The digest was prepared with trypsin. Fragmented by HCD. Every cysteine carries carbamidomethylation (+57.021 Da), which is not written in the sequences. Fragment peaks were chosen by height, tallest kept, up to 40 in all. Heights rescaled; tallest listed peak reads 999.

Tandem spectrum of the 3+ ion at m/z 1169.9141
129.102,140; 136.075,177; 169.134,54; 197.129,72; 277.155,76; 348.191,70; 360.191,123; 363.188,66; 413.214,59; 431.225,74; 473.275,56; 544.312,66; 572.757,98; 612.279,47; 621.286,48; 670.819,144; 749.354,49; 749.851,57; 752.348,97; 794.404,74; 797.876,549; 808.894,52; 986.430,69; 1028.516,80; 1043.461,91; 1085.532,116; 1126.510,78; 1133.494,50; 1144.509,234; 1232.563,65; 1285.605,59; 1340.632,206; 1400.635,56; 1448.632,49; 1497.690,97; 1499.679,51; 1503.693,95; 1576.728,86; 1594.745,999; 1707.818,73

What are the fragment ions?
- y3, 363.19
- y7, 794.40
- y9, 1028.52
- y10, 1085.53
- y12, 1285.61
- y13, 1400.64
- y14, 1497.69
- y14^2, 749.35
- y15, 1594.75
- y15^2, 797.88
- y16, 1707.82
- b4, 431.23
- b10, 1043.46
- b11, 1144.51
- b11^2, 572.76
- b12^2, 621.29
- b13, 1340.63
- b13^2, 670.82
- b14, 1503.69
- b14^2, 752.35
- b15^2, 808.89
- y1-H2O, 129.10
- y6-H2O^2, 360.19
- y15-H2O, 1576.73
- b4-H2O, 413.21
- b11-H2O, 1126.51
- b12-H2O^2, 612.28
- internal PV-CO, 169.13
- internal PV, 197.13
- internal YL, 277.16
- internal YLA, 348.19
- internal PVYL, 473.28
- internal PVYLA, 544.31
- imm(Y), 136.08
- y14^2 M+1, 749.85

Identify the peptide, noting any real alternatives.
[Carbamyl]-ATKSPEEGAETPVYLALLPPDAEGPHGQFVSEK (high)

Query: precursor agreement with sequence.
m/z calculated: 1169.9141. Resulting error: 0.0 ppm.

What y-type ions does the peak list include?
y3, y7, y9, y10, y12, y13, y14, y15 and y16.

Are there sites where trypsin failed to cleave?
Count: 1. Location: after K3.